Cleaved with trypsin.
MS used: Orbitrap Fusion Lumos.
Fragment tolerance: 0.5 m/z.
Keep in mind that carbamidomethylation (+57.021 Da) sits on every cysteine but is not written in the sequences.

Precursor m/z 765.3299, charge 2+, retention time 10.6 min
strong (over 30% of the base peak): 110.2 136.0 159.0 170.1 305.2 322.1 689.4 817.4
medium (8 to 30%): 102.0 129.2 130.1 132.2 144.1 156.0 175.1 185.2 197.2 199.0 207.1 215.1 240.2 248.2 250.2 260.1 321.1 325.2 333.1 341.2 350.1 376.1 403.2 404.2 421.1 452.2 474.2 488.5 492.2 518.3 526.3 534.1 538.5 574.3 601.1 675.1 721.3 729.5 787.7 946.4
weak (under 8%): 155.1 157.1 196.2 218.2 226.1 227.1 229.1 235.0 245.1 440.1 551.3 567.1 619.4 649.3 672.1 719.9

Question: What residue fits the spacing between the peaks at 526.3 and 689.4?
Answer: gap=163.1; residue=tyrosine (Y); residue mass=163.1

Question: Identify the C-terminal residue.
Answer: That is arginine (R).

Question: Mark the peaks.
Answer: 175.1 is y1 +R; 526.3 is y4 +GMY; 689.4 is y5 +Y; 817.4 is y6 +Q; 946.4 is y7 +E; 350.1 is b2 +WY; 421.1 is b3 +A; 452.2 is y3-NH3; 403.2 is b3-H2O; 322.1 is a2; 136.0 is imm Y

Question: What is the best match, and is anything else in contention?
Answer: WYAYEQYGMYR
Est. probability: 99%

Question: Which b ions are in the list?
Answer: b2 and b3.

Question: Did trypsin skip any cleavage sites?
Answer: Missed cleavages: none.

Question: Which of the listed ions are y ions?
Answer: y1, y4, y5, y6 and y7.